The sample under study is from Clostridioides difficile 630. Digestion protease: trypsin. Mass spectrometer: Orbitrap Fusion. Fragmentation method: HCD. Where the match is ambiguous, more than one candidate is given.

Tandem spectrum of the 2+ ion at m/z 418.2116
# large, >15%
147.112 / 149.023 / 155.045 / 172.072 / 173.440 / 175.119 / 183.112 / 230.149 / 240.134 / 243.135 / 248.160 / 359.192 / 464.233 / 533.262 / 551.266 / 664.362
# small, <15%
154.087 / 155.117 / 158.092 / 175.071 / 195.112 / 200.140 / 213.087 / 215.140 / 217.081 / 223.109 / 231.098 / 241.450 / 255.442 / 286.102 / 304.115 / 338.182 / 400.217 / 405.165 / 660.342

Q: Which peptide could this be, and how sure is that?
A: GNISSETK
Probability correct: 0.99

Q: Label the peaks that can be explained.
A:
147.112  y1
155.045  b2-NH3
172.072  b2
175.071  int SS
213.087  int ET-H2O
217.081  int SE
230.149  y2-H2O
231.098  int ET
248.160  y2
286.102  int SSE-H2O
304.115  int SSE
359.192  y3-H2O
464.233  y4
533.262  y5-H2O
551.266  y5

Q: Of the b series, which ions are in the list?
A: b2.

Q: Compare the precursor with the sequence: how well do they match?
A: +0.4 ppm, based on a calculated m/z of 418.2114.